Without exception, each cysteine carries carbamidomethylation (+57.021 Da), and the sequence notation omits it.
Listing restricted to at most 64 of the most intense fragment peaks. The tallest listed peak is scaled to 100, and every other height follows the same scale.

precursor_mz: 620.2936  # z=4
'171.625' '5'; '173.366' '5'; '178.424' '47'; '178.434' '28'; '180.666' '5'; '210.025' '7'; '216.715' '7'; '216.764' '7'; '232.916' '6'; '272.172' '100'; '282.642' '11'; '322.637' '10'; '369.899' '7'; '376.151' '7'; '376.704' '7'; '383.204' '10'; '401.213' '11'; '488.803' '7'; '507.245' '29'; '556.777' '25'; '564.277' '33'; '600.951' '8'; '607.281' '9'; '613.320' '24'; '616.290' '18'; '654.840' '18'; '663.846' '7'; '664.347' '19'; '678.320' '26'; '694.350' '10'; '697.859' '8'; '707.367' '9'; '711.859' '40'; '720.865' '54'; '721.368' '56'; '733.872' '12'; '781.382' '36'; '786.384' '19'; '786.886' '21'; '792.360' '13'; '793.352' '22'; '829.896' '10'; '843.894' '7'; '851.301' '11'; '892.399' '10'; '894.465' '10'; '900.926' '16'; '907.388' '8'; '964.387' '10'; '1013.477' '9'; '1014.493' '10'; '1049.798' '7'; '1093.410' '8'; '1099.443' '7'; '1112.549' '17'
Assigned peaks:
| m/z | ion |
|---|---|
| 272.172 | y2 |
| 721.368 | b12(2+) isotope |
| 720.865 | b12(2+) |
| 711.859 | b12-H2O(2+) |
| 564.277 | y4 |
| 507.245 | b8(2+) |
| 678.320 | y5 |
| 556.777 | b9(2+) |
| 613.320 | b10(2+) |
| 793.352 | y13-NH3(2+) |
| 786.886 | b13(2+) isotope |
| 786.384 | b13(2+) |
| 654.840 | b11-H2O(2+) |
| 1112.549 | b9 |
| 900.926 | b15(2+) |
| 792.360 | y6 |
| 401.213 | y3 |
| 282.642 | y4(2+) |
| 892.399 | b15-NH3(2+) |
| 383.204 | y3-H2O |
| 1013.477 | b8 |
| 907.388 | y7 |
| 600.951 | b15(3+) |
| 663.846 | b11(2+) |
| 843.894 | b14(2+) |
Proposed peptide: DQTIRFDHVITNMN[+0.9840]NNYEPR
Estimated confidence: fair, 70%
Runners-up: DQTIRFDHVITNMNN[+0.9840]NYEPR - speculative, 25%
Positional isomers that this scan does not fully resolve.
Organism: Homo sapiens
Measured neutral mass: 2477.145 Da

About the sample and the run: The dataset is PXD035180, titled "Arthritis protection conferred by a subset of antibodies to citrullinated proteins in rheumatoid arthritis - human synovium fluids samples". The biological material was derived from Homo sapiens. The sample: material: synovial fluid, immunoprecipitated; clinical group: rheumatoid arthritis. The proteins were cleaved with trypsin. The instrument in this experiment was Orbitrap Fusion Lumos; ions were fragmented by HCD.